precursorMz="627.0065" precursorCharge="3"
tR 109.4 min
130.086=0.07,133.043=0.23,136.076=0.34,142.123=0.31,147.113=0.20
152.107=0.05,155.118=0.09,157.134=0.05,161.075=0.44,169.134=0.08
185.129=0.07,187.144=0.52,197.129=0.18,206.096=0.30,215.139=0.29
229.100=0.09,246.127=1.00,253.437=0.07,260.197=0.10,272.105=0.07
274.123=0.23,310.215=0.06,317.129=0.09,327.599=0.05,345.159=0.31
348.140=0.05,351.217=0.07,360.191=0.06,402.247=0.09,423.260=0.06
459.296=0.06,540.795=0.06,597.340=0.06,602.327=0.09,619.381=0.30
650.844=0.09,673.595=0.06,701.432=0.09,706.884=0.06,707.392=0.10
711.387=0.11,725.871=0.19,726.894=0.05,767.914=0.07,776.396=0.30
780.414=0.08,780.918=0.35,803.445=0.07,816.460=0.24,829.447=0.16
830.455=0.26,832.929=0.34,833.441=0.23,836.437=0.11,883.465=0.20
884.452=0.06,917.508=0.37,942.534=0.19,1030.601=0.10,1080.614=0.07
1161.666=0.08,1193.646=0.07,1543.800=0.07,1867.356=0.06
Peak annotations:
| m/z | ion |
|---|---|
| 147.113 | y1 |
| 260.197 | y2 |
| 459.296 | y4 |
| 701.432 | y6 |
| 351.217 | y6(2+) |
| 816.460 | y7 |
| 917.508 | y8 |
| 1030.601 | y9 |
| 1193.646 | y10 |
| 597.340 | y10(2+) |
| 711.387 | y12(2+) |
| 803.445 | y14(2+) |
| 274.123 | b2 |
| 345.159 | b3 |
| 130.086 | y1-NH3 |
| 133.043 | a1 |
| 246.127 | a2 |
| 136.076 | imm Y |
Rank 1: C(cam)LALLDYLTN(deam)NKAQLK
ID confidence: 0.98
Chemical formula: C83H139N21O26S; Precursor mass error: +3.0 ppm; Explained intensity: 36%; Bond coverage: 11 of 15; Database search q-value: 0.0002; Observed mass: 1877.998 Da

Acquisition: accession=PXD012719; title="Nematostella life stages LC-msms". Origin (species): Nematostella vectensis. Cleaved with trypsin. The fragmentation method was HCD, and the measurements were made on Q Exactive.